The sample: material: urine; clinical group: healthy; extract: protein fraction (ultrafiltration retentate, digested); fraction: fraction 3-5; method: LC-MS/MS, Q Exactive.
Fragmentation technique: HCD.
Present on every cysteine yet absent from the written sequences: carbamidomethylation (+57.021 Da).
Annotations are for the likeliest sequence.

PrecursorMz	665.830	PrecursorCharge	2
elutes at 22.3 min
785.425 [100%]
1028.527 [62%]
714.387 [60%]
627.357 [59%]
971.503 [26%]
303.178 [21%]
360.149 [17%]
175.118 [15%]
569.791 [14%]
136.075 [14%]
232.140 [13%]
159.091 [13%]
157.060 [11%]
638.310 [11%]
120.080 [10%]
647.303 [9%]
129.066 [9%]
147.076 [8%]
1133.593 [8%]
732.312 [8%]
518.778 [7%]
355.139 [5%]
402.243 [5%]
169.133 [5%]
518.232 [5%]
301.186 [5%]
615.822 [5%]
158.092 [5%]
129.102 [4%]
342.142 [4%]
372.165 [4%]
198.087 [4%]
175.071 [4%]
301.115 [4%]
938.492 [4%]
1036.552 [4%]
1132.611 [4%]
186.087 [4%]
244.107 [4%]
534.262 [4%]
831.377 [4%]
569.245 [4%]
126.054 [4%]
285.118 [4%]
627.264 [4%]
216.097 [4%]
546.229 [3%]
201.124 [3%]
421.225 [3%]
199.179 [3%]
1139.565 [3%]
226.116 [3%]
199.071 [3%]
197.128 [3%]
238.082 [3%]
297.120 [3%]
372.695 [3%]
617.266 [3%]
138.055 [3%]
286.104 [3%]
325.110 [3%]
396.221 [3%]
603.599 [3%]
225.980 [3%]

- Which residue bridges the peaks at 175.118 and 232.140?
  Gap: 57.022 | Match: glycine (G) | Residue mass: 57.021

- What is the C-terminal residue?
  Arginine, R.

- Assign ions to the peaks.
  y1 +R 175.118, y2 +G 232.140, y3 +A 303.178, y4 +V 402.243, y6 +PQ 627.357, y7 +S 714.387, y8 +A 785.425, y9 +W 971.503, y10 +G 1028.527, b2 +SS 175.071, b4 +QG 360.149, b5 +W 546.229, b6 +A 617.266, y1-NH3 158.092, y11-NH3 1139.565, y11-H2O++ 569.791, b2-H2O 157.060, b3-H2O 285.118, b3-NH3 286.104, b4-H2O 342.142, a2 147.076, a5 518.232, internal-AG 129.066, internal-QG 186.087, internal-SQ-H2O 198.087, internal-SQ 216.097, internal-PQ 226.116, internal-GW 244.107, internal-QGW 372.165, internal-PQVA 396.221, W immonium 159.091

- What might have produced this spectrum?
  SSQGWASPQVAGR - 99%

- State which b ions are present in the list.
  b2, b4, b5 and b6.